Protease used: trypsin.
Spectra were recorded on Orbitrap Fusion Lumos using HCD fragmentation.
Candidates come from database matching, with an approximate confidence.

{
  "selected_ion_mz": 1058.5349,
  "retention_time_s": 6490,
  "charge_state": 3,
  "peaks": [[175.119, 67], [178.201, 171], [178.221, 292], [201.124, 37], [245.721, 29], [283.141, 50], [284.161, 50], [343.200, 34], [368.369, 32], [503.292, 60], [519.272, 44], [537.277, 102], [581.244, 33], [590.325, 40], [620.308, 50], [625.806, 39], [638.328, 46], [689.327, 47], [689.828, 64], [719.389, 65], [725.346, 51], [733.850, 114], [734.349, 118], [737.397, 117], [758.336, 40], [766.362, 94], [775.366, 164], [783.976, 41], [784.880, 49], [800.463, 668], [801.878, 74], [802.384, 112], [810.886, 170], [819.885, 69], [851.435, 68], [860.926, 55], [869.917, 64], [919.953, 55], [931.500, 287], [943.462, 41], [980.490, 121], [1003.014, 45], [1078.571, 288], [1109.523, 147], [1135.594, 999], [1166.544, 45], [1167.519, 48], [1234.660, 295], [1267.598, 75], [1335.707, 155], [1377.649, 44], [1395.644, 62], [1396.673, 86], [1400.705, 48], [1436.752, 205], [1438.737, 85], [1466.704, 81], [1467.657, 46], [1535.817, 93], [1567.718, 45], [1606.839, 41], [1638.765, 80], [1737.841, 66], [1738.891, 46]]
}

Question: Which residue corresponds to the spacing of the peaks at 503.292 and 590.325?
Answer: For a gap of 87.033, the match is serine (S), with residue mass 87.032.

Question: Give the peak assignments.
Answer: 175.119 is y1+ +R, 503.292 is y4+ +TQV, 590.325 is y5+ +S, 800.463 is y7+ +PL, 931.500 is y8+ +M, 1078.571 is y9+ +F, 1135.594 is y10+ +G, 1234.660 is y11+ +V, 1335.707 is y12+ +T, 1436.752 is y13+ +T, 1535.817 is y14+ +V, 1606.839 is y15+ +A, 537.277 is b5+, 638.328 is b6+ +T, 737.397 is b7+ +V, 851.435 is b8+ +N, 980.490 is b9+ +E, 1109.523 is b10+ +E, 1166.544 is b11+ +G, 1267.598 is b12+ +T, 1395.644 is b13+ +Q, 1466.704 is b14+ +A, 733.850 is b14++, 1567.718 is b15+ +T, 1638.765 is b16+ +A, 819.885 is b16++, 1737.841 is b17+ +V, 919.953 is b18++ +T, 343.200 is y6-H2O++, 519.272 is b5-H2O+, 620.308 is b6-H2O+, 719.389 is b7-H2O+, 1377.649 is b13-H2O+, 689.327 is b13-H2O++, 725.346 is b14-NH3++, 775.366 is b15-H2O++, 810.886 is b16-H2O++, 201.124 is internal TV, 689.828 is b13-H2O++ isotope, 734.349 is b14++ isotope

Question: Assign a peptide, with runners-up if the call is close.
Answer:
1) HQGTITVNEEGTQATAVTTVGFMPLSTQVR: 99%

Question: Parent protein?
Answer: Heparin cofactor 2 (SERPIND1, F6XIG8), residues 439 to 468.

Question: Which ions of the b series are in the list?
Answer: b5, b6, b7, b8, b9, b10, b11, b12, b13, b14, b15, b16, b17 and b18.

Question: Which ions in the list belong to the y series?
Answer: y1, y4, y5, y7, y8, y9, y10, y11, y12, y13, y14 and y15.